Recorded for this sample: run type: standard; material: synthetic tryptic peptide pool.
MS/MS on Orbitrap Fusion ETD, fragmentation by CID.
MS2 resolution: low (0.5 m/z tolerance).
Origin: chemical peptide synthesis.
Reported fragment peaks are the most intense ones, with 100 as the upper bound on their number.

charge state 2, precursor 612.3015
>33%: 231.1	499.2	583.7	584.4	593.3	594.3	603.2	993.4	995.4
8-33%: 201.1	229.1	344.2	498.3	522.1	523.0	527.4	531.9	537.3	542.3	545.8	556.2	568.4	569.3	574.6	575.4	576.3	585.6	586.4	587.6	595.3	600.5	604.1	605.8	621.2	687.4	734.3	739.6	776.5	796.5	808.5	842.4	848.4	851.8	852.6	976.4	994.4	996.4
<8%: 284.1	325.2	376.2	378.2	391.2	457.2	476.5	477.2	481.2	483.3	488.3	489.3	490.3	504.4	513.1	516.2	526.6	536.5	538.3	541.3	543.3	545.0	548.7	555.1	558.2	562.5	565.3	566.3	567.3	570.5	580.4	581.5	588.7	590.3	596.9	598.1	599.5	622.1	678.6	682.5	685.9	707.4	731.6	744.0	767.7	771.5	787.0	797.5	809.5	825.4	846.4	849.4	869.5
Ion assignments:
mz,ion
231.1,y2
378.2,y3
621.2,y5
734.3,y6
848.4,y7
995.4,y8
498.3,y8++
229.1,b2
376.2,b3
490.3,b4
846.4,b7
993.4,b8
545.8,b9++
976.4,b8-NH3
201.1,a2
622.1,y5 M+1
849.4,y7 M+1
994.4,b8 M+1
996.4,y8 M+1
Peptide candidates:
- VEFNLKDFPD, very strong
Modified residues: none
Molecular formula: C57H82N12O18
Theoretical neutral mass: 1222.5870 Da
Precursor error: +1.2 ppm
Intensity explained: 31%
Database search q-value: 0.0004
Observed mass: 1222.588 Da
Cleavage: one end was not made by the enzyme
Order not shown by the fragments: V1-E2, K6-D7